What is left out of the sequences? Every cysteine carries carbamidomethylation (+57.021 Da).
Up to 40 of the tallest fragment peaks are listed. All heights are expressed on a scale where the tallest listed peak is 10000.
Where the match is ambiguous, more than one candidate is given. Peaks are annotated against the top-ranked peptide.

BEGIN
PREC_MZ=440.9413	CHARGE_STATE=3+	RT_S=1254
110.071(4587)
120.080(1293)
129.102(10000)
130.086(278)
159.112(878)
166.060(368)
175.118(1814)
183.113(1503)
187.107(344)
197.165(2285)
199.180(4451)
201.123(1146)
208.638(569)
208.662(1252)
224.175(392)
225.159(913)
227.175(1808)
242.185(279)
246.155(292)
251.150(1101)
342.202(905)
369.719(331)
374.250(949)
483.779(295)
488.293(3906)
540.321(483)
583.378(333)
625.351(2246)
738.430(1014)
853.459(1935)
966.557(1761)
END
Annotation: 110.071 = H immonium, 175.118 = y1, 199.180 = internal-LI-CO, 224.175 = b2-H2O, 225.159 = b2-NH3, 227.175 = internal-LI, 242.185 = b2, 246.155 = y2, 251.150 = internal-LH, 342.202 = internal-ILD, 369.719 = y6^2, 374.250 = y3, 483.779 = y8^2, 488.293 = y4, 540.321 = y9^2, 583.378 = b5, 625.351 = y5, 738.430 = y6, 853.459 = y7
Peptide: KLILDLHNKAR
Posterior probability: 99%
PTMs: none; Elemental formula: C59H105N19O15; Monoisotopic mass: 1319.8038 Da; Error: -1.3 ppm; Explained intensity: 56%

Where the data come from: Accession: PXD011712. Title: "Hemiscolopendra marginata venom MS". The sample comes from Hemiscolopendra marginata. Sample details: material: whole venom; treatment: spiked with E. coli protein standards. Digested with trypsin. Spectrometer: Q Exactive.